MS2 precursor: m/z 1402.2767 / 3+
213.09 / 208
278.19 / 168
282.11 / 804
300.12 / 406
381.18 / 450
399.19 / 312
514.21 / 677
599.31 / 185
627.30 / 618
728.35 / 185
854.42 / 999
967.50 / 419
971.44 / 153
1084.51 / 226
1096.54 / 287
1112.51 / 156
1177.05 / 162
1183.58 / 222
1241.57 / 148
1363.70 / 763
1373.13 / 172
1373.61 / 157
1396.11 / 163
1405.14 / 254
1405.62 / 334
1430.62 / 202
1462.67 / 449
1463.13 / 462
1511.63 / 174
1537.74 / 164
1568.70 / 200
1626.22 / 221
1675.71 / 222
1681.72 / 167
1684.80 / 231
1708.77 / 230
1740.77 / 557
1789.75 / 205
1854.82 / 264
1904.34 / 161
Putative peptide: DPSVDITQDLVDES[+79.9663]EEER[+6.0201]FDDM[+15.9949]SSPGLELPSC[+57.0215]ELSR[+6.0201]
Probability correct: 95%
Modifications: phosphorylation on S14, a heavy SILAC label on R18, oxidation on M22, carbamidomethylation on C32 and a heavy SILAC label on R36
Formula: C157[13C]12H267N44O74PS2
Theoretical neutral mass: 4203.8064 Da
Bonds covered: 18 of 35
Precursor neutral mass: 4203.808 Da
Residues whose order the peaks leave open: D1-P2, Q8-D9, D12-E15, R18-D21, P25-L27, P30-R36
Fragment annotation: 854.42 y7 | 967.50 y8 | 1096.54 y9 | 1363.70 y12 | 1537.74 y14 | 1684.80 y15 | 1112.51 y19^2 | 1177.05 y20^2 | 1241.57 y21^2 | 1511.63 y25^2 | 1789.75 y30^2 | 213.09 b2 | 300.12 b3 | 399.19 b4 | 514.21 b5 | 627.30 b6 | 728.35 b7 | 971.44 b9 | 1084.51 b10 | 1183.58 b11 | 1405.14 y24-H3PO4^2 | 1568.70 y27-H3PO4^2 | 1626.22 y28-H3PO4^2 | 1740.77 y30-H3PO4^2 | 1854.82 y32-H3PO4^2 | 1904.34 y33-H3PO4^2 | 282.11 b3-H2O | 381.18 b4-H2O | 599.31 a6

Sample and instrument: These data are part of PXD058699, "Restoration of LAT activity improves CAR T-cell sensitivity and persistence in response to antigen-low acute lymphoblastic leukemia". Source organism: Homo sapiens. Enzyme used for proteolysis: trypsin. How were the spectra acquired? On Q Exactive HF-X, using HCD.